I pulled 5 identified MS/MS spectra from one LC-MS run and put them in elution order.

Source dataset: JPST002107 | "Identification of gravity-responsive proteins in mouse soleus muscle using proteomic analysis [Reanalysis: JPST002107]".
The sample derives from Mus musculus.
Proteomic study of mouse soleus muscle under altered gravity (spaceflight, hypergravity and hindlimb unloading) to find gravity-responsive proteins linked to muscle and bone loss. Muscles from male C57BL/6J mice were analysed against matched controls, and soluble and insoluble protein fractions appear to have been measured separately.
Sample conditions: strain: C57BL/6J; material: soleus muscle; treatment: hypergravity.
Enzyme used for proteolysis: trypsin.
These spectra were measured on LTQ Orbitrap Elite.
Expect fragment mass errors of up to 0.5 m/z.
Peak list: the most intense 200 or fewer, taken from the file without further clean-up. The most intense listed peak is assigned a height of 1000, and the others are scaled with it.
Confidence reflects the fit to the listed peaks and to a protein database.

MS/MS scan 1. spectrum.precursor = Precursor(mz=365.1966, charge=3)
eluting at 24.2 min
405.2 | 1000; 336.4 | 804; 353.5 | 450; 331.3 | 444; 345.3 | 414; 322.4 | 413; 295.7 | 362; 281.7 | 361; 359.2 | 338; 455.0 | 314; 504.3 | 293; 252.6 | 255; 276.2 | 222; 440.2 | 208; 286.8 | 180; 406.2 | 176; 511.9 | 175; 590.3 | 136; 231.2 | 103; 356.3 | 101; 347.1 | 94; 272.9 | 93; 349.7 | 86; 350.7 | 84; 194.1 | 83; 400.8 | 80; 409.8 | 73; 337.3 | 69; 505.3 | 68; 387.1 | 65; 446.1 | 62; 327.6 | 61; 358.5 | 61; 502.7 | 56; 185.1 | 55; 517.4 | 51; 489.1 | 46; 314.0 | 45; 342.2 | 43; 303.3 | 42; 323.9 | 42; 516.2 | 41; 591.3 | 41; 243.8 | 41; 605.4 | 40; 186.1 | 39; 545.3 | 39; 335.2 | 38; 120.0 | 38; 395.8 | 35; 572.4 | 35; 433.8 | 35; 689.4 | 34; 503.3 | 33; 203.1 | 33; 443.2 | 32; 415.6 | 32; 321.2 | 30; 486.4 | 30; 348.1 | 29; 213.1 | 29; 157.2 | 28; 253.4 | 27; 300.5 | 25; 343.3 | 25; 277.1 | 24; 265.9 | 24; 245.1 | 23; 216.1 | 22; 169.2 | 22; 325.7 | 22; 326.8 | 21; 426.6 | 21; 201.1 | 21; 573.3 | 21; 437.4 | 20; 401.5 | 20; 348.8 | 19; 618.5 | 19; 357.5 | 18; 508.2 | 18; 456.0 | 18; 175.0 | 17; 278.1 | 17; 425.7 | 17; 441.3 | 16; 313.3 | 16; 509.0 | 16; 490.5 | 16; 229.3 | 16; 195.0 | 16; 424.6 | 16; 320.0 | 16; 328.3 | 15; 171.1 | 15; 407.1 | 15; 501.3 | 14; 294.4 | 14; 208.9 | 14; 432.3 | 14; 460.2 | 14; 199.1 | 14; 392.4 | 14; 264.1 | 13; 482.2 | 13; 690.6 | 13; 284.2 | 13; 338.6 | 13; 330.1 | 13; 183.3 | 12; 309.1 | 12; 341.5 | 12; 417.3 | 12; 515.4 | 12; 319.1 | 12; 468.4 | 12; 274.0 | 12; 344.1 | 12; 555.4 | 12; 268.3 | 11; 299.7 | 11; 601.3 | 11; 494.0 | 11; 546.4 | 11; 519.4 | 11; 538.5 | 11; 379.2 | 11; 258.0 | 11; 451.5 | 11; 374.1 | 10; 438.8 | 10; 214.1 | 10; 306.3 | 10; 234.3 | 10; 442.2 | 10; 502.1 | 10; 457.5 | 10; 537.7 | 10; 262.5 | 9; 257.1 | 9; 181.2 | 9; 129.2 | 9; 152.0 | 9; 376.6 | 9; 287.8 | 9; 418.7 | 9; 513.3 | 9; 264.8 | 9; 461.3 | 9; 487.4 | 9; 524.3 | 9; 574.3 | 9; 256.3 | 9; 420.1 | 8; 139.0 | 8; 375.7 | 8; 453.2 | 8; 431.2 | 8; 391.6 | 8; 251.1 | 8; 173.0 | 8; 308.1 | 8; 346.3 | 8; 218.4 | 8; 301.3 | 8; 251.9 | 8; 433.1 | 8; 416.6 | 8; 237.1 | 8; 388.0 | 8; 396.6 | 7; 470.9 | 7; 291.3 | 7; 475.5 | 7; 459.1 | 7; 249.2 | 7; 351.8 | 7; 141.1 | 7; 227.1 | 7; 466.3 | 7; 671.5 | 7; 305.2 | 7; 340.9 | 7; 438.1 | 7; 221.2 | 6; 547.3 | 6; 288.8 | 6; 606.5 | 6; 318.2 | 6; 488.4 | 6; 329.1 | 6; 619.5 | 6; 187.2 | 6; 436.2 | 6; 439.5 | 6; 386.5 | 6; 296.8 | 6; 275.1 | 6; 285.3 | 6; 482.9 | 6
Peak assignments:
- 276.2: y2
- 405.2: y3
- 504.3: y4
- 252.6: y4^2+
- 605.4: y5
- 455.0: y7^2+
- 511.9: y8^2+
- 342.2: b3
- 590.3: b5
- 295.7: b5^2+
- 689.4: b6
- 345.3: b6^2+
- 286.8: b5-18^2+
- 336.4: b6-18^2+
- 359.2: precursor-18^3+
- 120.0: immonium F
- 406.2: y3 isotope
- 505.3: y4 isotope
- 591.3: b5 isotope
- 606.5: y5 isotope
Best hit: ANRFTVETR, probability 99%

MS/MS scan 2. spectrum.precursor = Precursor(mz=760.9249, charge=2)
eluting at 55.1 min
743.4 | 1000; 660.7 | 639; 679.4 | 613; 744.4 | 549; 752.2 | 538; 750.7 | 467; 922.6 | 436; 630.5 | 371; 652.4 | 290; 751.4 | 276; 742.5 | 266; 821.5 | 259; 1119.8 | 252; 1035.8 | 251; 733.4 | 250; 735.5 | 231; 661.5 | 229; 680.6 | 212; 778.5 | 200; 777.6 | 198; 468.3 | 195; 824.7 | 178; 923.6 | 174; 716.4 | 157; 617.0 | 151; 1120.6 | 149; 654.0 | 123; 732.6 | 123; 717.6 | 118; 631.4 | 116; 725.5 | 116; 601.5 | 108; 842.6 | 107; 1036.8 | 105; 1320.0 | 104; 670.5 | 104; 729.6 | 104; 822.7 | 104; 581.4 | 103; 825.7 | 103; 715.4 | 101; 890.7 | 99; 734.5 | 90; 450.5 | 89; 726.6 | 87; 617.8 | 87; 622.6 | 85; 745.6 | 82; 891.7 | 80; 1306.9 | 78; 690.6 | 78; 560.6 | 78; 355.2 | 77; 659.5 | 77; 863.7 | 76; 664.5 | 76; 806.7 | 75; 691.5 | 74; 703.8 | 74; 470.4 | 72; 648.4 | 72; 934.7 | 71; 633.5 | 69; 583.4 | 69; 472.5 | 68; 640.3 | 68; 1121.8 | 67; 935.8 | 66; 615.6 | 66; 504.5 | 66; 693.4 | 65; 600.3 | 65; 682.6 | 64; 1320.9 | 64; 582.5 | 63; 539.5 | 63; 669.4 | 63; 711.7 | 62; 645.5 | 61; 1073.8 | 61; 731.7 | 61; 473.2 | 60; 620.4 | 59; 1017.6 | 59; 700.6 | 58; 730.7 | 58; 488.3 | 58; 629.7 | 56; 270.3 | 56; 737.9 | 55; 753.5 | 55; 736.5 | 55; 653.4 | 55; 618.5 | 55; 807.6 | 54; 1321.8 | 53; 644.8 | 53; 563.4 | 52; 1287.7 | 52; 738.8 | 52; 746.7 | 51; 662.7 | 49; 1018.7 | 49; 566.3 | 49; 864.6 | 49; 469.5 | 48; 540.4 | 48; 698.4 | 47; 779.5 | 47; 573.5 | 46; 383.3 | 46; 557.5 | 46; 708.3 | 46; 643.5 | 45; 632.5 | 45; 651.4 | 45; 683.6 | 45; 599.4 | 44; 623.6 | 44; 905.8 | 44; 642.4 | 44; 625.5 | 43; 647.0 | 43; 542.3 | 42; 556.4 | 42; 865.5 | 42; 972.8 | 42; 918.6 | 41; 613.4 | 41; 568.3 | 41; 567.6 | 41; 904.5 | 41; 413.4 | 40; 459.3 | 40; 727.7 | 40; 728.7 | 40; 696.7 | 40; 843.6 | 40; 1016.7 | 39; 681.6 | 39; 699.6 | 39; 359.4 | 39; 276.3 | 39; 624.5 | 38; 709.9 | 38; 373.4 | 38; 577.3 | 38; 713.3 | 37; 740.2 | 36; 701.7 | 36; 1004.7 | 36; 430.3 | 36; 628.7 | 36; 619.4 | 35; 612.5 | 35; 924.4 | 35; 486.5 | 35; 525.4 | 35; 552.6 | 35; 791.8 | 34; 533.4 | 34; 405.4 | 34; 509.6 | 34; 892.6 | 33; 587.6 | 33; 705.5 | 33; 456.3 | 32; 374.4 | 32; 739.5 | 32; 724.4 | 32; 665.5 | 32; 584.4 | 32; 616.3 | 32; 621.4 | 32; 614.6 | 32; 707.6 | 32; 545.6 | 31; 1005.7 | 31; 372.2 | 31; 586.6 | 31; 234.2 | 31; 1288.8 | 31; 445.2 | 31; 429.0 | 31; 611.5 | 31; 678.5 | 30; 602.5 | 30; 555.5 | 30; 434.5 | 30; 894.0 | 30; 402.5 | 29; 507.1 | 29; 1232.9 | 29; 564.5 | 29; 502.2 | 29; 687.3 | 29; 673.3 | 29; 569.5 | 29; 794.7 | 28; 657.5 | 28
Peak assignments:
- 234.2: y2
- 468.3: y4
- 679.4: y6
- 750.7: y7
- 821.5: y8
- 922.6: y9
- 654.0: y13^2+
- 599.4: b6
- 700.6: b7
- 842.6: b9
- 733.4: y7-17
- 581.4: b6-18
- 753.5: b8-18
- 752.2: precursor-18^2+
- 469.5: y4 isotope
- 680.6: y6 isotope
- 734.5: y7-17 isotope
- 822.7: y8 isotope
- 843.6: b9 isotope
- 923.6: y9 isotope
Best hit: TIASLLTAAPNPHSK, probability 99%

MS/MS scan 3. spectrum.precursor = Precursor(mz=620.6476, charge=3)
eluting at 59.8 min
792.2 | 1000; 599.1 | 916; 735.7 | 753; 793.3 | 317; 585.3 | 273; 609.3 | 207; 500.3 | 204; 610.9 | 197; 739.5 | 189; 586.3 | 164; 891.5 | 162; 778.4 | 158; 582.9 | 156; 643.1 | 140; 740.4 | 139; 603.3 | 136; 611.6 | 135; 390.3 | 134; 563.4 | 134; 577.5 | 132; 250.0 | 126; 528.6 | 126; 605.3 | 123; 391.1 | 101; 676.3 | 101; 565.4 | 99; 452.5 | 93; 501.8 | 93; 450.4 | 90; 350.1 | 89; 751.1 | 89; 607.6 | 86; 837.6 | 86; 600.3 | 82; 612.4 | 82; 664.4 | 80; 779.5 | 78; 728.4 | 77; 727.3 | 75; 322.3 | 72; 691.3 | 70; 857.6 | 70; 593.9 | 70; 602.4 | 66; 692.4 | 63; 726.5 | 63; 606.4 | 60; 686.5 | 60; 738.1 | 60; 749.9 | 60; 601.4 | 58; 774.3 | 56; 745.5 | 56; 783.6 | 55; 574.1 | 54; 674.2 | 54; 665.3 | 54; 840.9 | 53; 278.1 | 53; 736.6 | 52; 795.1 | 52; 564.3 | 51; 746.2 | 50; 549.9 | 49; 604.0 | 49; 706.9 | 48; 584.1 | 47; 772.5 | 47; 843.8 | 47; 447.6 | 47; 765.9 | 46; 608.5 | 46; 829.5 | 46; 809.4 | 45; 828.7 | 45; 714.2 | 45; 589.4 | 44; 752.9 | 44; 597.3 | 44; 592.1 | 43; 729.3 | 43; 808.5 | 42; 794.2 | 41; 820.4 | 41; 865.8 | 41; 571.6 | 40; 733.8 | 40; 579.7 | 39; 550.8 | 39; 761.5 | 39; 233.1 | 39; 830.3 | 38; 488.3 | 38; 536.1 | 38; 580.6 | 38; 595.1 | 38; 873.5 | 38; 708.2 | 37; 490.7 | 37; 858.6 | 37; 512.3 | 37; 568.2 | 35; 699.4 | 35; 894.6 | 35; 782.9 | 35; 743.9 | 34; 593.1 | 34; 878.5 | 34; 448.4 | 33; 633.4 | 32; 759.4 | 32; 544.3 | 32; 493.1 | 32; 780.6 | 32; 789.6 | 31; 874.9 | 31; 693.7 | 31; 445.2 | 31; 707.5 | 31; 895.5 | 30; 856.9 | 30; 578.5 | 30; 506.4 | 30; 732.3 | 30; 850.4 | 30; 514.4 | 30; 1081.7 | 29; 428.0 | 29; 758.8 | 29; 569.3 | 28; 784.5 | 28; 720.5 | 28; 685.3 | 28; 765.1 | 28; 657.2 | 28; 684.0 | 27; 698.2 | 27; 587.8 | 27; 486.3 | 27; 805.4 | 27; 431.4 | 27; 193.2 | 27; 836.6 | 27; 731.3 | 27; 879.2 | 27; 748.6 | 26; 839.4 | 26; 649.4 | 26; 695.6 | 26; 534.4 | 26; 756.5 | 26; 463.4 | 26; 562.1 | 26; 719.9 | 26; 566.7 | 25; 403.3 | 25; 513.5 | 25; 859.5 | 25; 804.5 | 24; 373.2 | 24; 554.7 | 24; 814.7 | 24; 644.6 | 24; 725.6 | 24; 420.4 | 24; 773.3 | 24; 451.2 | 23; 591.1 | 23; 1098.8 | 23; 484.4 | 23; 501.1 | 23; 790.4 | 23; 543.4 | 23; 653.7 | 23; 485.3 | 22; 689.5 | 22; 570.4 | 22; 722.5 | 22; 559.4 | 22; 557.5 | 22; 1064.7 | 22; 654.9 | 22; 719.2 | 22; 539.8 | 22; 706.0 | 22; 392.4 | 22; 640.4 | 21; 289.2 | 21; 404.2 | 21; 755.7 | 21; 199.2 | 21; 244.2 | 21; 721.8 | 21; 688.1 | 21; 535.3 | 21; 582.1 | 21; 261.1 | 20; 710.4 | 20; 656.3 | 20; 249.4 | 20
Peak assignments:
- 450.4: y3
- 563.4: y4
- 390.3: y6^2+
- 643.1: y11^2+
- 735.7: y13^2+
- 792.2: y14^2+
- 528.6: y14^3+
- 582.9: y15^3+
- 278.1: b2
- 691.3: b6
- 250.0: a2
- 451.2: y3 isotope
- 564.3: y4 isotope
Best hit: NYLGKDAGFDSEIFKR, probability 99%

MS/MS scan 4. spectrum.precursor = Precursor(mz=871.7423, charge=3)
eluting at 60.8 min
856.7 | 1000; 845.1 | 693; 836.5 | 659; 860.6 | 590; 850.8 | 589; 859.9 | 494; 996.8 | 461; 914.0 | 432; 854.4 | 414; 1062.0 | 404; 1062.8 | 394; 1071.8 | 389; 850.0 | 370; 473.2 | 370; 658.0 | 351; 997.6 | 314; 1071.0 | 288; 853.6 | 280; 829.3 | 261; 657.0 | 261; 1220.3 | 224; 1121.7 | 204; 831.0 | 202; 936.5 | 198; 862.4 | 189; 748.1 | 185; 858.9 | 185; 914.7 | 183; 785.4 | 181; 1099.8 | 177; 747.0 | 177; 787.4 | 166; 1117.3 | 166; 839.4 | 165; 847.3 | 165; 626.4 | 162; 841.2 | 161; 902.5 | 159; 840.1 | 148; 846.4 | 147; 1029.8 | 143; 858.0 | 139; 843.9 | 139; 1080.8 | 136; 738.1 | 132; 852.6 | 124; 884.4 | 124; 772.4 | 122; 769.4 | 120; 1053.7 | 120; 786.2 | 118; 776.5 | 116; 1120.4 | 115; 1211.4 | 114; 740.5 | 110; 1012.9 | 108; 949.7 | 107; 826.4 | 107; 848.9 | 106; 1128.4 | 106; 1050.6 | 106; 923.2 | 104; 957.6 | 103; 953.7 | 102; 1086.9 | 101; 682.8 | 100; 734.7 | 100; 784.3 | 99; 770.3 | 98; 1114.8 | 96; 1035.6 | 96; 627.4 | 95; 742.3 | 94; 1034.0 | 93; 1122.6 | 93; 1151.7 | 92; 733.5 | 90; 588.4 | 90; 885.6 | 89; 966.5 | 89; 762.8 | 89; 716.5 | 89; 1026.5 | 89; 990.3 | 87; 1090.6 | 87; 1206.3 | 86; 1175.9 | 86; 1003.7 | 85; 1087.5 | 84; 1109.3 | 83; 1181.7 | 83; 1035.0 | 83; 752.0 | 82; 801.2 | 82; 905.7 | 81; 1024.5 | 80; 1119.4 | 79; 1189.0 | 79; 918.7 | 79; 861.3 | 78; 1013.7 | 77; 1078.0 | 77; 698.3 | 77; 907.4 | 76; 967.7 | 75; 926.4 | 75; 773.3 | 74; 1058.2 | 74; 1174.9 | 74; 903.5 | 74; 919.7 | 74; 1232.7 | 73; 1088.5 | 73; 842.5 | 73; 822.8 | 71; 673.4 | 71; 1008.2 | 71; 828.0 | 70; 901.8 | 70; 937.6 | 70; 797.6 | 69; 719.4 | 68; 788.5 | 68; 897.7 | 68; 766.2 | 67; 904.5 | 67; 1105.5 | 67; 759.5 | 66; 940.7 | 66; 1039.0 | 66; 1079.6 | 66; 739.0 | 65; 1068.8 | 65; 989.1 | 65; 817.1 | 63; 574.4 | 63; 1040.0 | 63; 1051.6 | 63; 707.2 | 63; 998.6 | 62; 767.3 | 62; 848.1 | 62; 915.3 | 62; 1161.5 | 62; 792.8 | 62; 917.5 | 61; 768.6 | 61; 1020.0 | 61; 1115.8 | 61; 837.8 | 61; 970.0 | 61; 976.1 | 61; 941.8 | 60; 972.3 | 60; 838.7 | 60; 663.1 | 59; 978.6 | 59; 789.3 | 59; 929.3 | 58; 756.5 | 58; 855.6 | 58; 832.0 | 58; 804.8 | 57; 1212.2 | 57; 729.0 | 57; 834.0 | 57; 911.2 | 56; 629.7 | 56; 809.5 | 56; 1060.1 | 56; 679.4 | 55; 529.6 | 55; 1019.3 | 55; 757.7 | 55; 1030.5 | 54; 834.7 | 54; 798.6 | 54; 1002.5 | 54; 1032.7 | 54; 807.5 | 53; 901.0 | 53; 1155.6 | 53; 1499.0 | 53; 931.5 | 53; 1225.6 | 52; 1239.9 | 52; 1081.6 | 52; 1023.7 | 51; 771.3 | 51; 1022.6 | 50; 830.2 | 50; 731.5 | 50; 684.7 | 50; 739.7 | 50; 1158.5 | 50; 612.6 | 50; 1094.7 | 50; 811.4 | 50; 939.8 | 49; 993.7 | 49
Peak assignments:
- 473.2: y4
- 588.4: y5
- 716.5: y6
- 936.5: y8
- 1050.6: y9
- 1121.7: y10
- 856.7: y15^2+
- 914.0: y16^2+
- 1099.8: y19^2+
- 787.4: b6
- 747.0: b12^2+
- 839.4: b14^2+
- 949.7: b16^2+
- 1071.0: b18^2+
- 1220.3: b21^2+
- 884.4: b7-18
- 1062.0: b18-18^2+
- 769.4: b6-18 or y14-18^2+
- 788.5: b6 isotope
- 885.6: b7-18 isotope
- 937.6: y8 isotope
- 1051.6: y9 isotope
- 1122.6: y10 isotope
Best hit: QMRELEDRFASEANGYQDNIAR, probability 98%

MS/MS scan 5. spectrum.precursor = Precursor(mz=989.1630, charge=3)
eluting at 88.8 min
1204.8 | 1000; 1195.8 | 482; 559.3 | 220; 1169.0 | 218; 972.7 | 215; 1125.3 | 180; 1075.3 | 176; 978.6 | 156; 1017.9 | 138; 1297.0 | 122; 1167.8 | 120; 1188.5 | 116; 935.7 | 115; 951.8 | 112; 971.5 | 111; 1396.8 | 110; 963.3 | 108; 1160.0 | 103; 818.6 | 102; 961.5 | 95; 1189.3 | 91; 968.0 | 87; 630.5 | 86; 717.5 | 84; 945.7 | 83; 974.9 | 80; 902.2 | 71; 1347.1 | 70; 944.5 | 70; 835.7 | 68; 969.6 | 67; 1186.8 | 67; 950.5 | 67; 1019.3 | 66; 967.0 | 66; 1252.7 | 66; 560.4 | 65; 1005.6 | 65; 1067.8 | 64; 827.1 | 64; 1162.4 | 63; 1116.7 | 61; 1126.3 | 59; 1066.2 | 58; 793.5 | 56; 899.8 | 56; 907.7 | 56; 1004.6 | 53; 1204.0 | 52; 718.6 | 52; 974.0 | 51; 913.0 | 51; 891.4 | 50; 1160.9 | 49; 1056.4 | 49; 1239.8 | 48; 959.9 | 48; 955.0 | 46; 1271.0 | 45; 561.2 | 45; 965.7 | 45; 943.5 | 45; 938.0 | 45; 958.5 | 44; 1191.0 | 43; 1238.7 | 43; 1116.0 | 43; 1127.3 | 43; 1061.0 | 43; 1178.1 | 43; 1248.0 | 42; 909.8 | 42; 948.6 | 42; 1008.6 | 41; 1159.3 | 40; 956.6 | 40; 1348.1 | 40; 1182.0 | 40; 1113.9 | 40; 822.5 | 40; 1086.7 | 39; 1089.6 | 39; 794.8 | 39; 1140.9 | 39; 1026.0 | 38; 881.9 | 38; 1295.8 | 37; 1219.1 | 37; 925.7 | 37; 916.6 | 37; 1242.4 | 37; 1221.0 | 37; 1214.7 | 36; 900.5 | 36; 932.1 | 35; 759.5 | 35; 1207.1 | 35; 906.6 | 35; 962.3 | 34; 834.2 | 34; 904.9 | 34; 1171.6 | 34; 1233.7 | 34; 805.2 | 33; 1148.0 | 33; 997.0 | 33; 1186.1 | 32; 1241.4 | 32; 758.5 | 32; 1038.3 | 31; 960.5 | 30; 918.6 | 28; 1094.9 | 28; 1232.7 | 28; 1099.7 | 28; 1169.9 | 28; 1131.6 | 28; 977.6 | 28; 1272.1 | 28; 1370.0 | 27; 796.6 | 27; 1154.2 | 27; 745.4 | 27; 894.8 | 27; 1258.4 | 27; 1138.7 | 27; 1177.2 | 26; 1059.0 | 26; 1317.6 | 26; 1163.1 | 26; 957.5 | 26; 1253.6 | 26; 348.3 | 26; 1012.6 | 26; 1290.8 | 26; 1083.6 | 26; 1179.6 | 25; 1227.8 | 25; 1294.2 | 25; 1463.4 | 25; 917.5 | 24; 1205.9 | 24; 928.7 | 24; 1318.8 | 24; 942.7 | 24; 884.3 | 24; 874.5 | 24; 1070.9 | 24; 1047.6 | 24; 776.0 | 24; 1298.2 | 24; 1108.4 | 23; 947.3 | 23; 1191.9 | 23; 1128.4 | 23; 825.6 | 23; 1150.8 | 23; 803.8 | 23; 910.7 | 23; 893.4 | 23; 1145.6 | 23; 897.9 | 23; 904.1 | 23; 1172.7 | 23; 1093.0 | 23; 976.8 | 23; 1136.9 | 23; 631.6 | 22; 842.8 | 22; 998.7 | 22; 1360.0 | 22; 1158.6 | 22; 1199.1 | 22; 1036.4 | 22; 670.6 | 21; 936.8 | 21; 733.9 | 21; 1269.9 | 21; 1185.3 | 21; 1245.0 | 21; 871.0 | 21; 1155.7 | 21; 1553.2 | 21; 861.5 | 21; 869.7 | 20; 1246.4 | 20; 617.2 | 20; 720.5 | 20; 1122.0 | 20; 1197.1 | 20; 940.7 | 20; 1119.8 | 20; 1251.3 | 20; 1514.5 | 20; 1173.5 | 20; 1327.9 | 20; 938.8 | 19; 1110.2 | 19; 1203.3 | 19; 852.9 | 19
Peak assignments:
- 559.3: y5
- 630.5: y6
- 717.5: y7
- 818.6: y8
- 1004.6: y9
- 1167.8: y10
- 1238.7: y11
- 1295.8: y12
- 925.7: b9
- 1125.3: b21^2+
- 1169.0: b22^2+
- 972.7: b19-18^2+
- 560.4: y5 isotope
- 631.6: y6 isotope
Best hit: GSPQNLVTKDITDTSIGAYWTSAPGMVR, probability 90%